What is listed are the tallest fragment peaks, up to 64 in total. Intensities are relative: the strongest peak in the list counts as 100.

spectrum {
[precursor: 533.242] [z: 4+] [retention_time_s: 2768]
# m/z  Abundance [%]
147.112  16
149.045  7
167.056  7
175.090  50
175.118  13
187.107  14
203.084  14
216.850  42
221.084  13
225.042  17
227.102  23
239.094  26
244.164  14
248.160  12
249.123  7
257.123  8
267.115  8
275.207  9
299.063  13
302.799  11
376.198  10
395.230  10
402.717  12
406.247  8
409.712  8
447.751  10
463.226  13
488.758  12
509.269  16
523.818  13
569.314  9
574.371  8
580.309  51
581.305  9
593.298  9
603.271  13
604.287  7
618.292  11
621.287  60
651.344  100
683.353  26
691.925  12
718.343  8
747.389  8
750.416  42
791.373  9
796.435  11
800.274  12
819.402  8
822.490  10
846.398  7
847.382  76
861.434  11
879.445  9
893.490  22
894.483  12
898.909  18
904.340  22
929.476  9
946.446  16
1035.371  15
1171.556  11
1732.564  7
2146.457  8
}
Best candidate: AMMSQSGHEYDPINYMKK
Chance of being right: 99%
PTMs: none; Formula: C91H140N24O29S3; Theoretical neutral mass: 2128.9380 Da; Species: Mus musculus; Measured neutral mass: 2128.939 Da; Residues whose order the peaks leave open: A1-M2, S4-Q5, S6-D11
Ions assigned:
m/z 147.112: y1
m/z 175.090: a2
m/z 203.084: b2
m/z 275.207: y2
m/z 406.247: y3
m/z 569.314: y4
m/z 683.353: y5
m/z 791.373: y13²⁺
m/z 796.435: y6
m/z 846.398: y14-H2O²⁺
m/z 893.490: y7
m/z 898.909: y15²⁺
Likely co-fragmented peptide: KFSEEPEVAANFTK, charge 3, m/z 532.94; its peaks: y2 248.160, y3 395.230, y4 509.269, y5 580.309, b5 621.287, y6 651.344, b6 718.343, y7 750.416, b7 847.382, b8 946.446

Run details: Organism(s): Mus musculus. Sample details: strain: NRAS-mutated mouse melanoma cells; material: cultured melanoma cells; medium: HAM F-12 with 10% fetal bovine serum; extract: anti-ARAF immunoprecipitation, on-bead tryptic digest. For digestion, trypsin was used. Data were collected with HCD fragmentation on Q Exactive HF-X.